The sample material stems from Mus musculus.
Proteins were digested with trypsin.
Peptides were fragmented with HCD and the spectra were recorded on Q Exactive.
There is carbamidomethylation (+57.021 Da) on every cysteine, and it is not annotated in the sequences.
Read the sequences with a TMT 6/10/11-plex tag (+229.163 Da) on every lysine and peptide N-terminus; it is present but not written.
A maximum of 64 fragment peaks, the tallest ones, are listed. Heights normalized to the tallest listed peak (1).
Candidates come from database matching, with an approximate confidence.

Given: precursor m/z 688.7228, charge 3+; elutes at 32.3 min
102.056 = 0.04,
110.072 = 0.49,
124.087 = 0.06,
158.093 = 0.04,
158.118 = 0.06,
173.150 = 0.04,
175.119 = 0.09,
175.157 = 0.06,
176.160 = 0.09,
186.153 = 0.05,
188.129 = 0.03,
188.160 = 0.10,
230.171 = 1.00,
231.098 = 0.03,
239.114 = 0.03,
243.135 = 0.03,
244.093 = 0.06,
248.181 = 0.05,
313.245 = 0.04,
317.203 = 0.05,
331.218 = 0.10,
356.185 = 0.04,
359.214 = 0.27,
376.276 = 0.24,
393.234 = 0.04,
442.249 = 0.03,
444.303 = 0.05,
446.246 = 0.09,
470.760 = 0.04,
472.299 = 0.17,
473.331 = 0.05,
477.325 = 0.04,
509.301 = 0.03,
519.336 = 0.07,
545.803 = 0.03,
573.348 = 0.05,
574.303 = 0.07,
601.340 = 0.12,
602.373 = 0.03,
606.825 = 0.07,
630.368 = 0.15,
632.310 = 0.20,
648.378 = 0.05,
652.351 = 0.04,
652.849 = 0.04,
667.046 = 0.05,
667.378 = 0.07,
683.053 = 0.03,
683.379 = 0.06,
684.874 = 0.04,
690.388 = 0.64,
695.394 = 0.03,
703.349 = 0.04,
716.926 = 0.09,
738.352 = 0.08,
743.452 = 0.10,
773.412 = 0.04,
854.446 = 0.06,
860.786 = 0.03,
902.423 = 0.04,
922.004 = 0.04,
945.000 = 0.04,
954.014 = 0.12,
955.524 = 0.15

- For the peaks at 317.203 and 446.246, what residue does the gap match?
  It works out to 129.043, which fits glutamate (E) (residue mass 129.043).

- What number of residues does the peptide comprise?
  It has 12 residues.

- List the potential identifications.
  SEADAEKNLEE[+14.0157]K
Match confidence: 90%
Lower-ranked matches: nothing close

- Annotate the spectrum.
  y1 +K	376.276
y2 +E[+14.0157]	519.336
y3 +E	648.378
y8^2	716.926
b1 +S	317.203
b2 +E	446.246
b4 +AD	632.310
b5 +A	703.349
b8^2 +EKN	652.351
b10^2 +LE	773.412
y3-H2O	630.368
y4-H2O	743.452
imm(E)	102.056
tag ion	230.171
b8^2 M+1	652.849

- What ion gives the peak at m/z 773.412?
  You are looking at b10^2 at m/z 773.412, which corresponds to the first 10 residues (SEADAEKNLE), charge 2+.

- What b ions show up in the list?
  b1, b2, b4, b5, b8 and b10.

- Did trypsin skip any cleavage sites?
  The number of missed sites is 1: after K7.

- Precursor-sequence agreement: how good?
  That is an error of +5.4 ppm, since the calculated m/z is 688.7191.